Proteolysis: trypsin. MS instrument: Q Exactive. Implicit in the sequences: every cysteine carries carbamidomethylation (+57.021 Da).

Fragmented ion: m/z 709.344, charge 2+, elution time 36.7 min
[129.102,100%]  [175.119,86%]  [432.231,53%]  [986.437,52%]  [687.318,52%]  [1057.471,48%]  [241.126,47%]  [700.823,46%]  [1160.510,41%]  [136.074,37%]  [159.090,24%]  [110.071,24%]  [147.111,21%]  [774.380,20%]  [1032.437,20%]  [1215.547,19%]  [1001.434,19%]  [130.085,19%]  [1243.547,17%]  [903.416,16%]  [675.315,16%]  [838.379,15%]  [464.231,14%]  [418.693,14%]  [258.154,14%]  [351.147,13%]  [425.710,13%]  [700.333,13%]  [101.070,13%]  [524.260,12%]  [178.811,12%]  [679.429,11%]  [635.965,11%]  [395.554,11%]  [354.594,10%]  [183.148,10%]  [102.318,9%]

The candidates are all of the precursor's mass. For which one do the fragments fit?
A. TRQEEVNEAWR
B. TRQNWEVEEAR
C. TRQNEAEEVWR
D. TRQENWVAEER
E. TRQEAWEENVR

TRQEEVNEAWR, option A. Matches among the b and y ions: 10 for A, 4 for B, 6 for C, 5 for D and 5 for E.

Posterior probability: 99%
Ion assignments: 101.070 = immonium Q, 159.090 = immonium W, 175.119 = y1, 241.126 = b2-NH3, 258.154 = b2, 432.231 = y3, 675.315 = y5, 700.333 = precursor-H2O²⁺, 700.823 = precursor-NH3²⁺, 774.380 = y6, 903.416 = y7, 986.437 = b8, 1057.471 = b9, 1160.510 = y9, 1243.547 = b10